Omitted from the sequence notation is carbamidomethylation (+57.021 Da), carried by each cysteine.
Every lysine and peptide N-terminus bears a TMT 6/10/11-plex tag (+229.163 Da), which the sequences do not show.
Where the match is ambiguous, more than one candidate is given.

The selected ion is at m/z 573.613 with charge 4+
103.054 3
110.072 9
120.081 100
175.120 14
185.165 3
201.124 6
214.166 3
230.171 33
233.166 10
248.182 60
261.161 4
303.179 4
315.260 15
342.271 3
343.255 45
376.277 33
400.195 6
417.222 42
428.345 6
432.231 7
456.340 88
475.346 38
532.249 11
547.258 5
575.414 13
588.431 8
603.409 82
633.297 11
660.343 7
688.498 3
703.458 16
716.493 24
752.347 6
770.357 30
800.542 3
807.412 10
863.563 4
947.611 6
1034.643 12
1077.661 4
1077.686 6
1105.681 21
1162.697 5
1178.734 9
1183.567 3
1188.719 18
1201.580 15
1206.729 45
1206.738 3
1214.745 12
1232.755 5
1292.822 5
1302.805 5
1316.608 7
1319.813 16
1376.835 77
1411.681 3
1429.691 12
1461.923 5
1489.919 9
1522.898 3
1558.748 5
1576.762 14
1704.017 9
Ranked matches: {"GGKVFSATLGLVDIVK": "99%"}
Modifications: only the fixed ones
Elemental formula: C98[13C]12H186N21[15N]3O27
Calculated mass: 2290.4233 Da
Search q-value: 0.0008
Protein: Poly [ADP-ribose] polymerase 1 (PARP1, P09874)
Protein's organism: Homo sapiens
Measured neutral mass: 2290.423 Da
Residues whose order the peaks leave open: G1-V4
Annotation: {"120.081": "imm F", "230.171": "cleaved tag", "376.277": "y1+", "475.346": "y2+", "588.431": "y3+", "703.458": "y4+", "800.542": "b4+", "947.611": "b5+", "1034.643": "b6+", "1077.686": "a7+", "1105.681": "b7+", "1178.734": "a8+", "1188.719": "b8-H2O+", "1206.729": "b8+", "1319.813": "b9+", "1376.835": "b10+", "1461.923": "a11+", "1489.919": "b11+", "1704.017": "b13+"}

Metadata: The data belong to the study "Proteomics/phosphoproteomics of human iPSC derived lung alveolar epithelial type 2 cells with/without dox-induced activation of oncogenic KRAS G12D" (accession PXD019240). Sample source (organism): Homo sapiens. Digest: trypsin. The data come from Q Exactive HF-X. Charge deconvolution was applied to those fragments whose charge was readable.